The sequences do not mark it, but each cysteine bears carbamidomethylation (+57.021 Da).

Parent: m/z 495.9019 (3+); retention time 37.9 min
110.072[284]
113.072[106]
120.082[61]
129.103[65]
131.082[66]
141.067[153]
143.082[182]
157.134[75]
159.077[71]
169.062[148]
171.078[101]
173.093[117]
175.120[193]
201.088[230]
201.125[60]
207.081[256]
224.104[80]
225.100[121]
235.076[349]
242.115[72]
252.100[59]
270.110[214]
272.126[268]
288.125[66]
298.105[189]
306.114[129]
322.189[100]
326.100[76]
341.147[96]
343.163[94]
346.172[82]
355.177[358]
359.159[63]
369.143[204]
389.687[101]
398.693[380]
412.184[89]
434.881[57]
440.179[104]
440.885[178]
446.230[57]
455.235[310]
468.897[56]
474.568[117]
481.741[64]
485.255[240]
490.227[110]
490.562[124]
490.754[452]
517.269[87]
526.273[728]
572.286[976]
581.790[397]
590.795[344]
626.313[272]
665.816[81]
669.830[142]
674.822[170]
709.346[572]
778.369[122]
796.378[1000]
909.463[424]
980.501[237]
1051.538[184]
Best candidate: M(+15.99)SAEAALSHSYFR, probability 99%
Modified residues: oxidation on M1; Calculated mass: 1484.6718 Da; Backbone bonds with an ion: 12 of 12; Protein's organism: Homo sapiens; Neutral mass: 1484.684 Da; Order not shown by the fragments: none
Assignments: 110.07: imm. H | 120.08: imm. F | 131.08: SA-CO internal | 141.07: SA-H2O internal | 143.08: AA internal | 159.08: SA internal | 171.08: b2-CH4SO | 173.09: AE-CO internal | 175.12: y1 | 201.09: AE internal | 201.13: LS internal | 207.08: a2 | 225.10: SH internal | 235.08: b2 | 242.12: b3-CH4SO | 272.13: AEA internal | 306.11: b3 | 322.19: y2 | 343.16: AEAA internal | 346.17: y5-H2O²⁺ | 355.18: y5²⁺ | 359.16: SAEA internal | 389.69: y6-H2O²⁺ | 398.69: y6²⁺ | 446.23: y7-H2O²⁺ | 455.24: y7²⁺ | 474.57: prec-CH4SO³⁺ | 485.26: y3 | 490.23: prec-NH3³⁺ | 490.56: prec-NH3³⁺ iso1 | 490.75: y8²⁺ | 517.27: y9-H2O²⁺ | 526.27: y9²⁺ | 572.29: y4 | 581.79: y10-H2O²⁺ | 590.80: y10²⁺ | 626.31: y11²⁺ | 669.83: y12²⁺ | 709.35: y5 | 778.37: y6-H2O | 796.38: y6 | 909.46: y7 | 980.50: y8 | 1051.54: y9

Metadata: The sample originates from Homo sapiens. The digestion used trypsin. Acquired with HCD fragmentation.